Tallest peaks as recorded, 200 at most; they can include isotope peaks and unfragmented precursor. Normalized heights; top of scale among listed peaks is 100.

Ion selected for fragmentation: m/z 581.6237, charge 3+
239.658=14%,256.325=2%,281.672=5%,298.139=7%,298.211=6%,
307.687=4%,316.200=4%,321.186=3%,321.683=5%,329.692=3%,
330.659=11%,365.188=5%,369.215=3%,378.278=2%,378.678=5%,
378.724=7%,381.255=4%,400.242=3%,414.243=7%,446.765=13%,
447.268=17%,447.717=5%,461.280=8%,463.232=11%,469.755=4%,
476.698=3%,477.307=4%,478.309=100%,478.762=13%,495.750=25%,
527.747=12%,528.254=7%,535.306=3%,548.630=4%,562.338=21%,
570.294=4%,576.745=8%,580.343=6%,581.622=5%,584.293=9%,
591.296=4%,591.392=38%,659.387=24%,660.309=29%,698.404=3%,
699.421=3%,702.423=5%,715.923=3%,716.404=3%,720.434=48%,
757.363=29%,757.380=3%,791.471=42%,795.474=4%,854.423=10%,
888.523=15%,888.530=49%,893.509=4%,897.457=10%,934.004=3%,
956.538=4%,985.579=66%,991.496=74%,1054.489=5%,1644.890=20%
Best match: K[Label:2H(4)]R[Label:13C(6)]S[Phospho]ES[Phospho]PPAELPSLR[Label:13C(6)]
Posterior probability: 99%
Also possible: none found
Theoretical neutral mass: 1741.8506 Da | Precursor error: -0.8 ppm | Intensity explained: 55% | Organism: Homo sapiens | Precursor neutral mass: 1741.849 Da | Residues the ladder does not order: K1-E4, S12-R14
Peak identities:
239.658,y4++
298.139,int PAE
330.659,b5-H3PO4++
381.255,y3+
461.280,y4-NH3+
463.232,b8-H3PO4++
476.698,b7++
478.309,y4+
527.747,b9-H3PO4++
576.745,b9++
581.622,prec+++
584.293,b10-H3PO4++
591.296,b4+
591.392,y5+
660.309,b5-H3PO4+
702.423,y6-H2O+
720.434,y6+
757.363,b6-H3PO4+
791.471,y7+
854.423,b7-H3PO4+
888.523,y8+
985.579,y9+
1054.489,b9-H3PO4+

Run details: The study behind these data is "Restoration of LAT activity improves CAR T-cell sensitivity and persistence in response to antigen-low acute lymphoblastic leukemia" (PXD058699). Organism(s): Homo sapiens. Proteins were cut into peptides with trypsin. Measured on Q Exactive HF-X. Fragment peaks have been charge-reduced to 1+ wherever their charge could be determined.